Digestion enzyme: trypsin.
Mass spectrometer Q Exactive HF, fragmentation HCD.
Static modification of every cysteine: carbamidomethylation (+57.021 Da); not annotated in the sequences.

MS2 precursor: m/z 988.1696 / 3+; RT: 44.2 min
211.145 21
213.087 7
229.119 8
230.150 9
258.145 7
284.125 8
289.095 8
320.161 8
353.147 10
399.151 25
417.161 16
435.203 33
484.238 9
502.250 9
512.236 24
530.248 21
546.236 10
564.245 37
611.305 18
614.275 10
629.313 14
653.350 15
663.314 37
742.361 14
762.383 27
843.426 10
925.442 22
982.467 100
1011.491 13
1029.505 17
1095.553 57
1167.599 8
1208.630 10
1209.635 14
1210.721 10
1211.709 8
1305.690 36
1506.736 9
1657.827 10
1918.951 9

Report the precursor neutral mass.
A neutral mass of 2961.487 Da follows from (m/z − 1.00728) × 3.

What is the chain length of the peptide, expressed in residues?
A total of 27 residues.

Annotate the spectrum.
435.203 is y3+ +CQK, 564.245 is y4+ +E, 663.314 is y5+ +V, 762.383 is y6+ +V, 925.442 is y7+ +Y, 982.467 is y8+ +G, 1095.553 is y9+ +L, 1208.630 is y10+ +I, 1305.690 is y11+ +P, 653.350 is y11++, 1506.736 is y14+ +GGS, 1918.951 is y18+, 1167.599 is y21++ +WTK, 417.161 is b4+, 530.248 is b5+ +L, 629.313 is b6+ +V, 1657.827 is b16+, 258.145 is y2-NH3+, 546.236 is y4-H2O+, 213.087 is b2-H2O+, 284.125 is b3-H2O+, 399.151 is b4-H2O+, 512.236 is b5-H2O+, 611.305 is b6-H2O+, 502.250 is a5+, 211.145 is PL internal, 229.119 is DL internal, 230.150 is TK internal, 289.095 is CQ internal, 320.161 is GYV internal

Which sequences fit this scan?
ETADLVWTKPLSDGGSPILGYVVECQK (confidence 0.99)

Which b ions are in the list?
b4, b5, b6 and b16.

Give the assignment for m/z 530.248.
Ion: b5+. m/z: 530.248. Corresponds to the first 5 residues (ETADL), charge 1+.

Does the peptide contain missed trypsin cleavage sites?
Zero missed sites.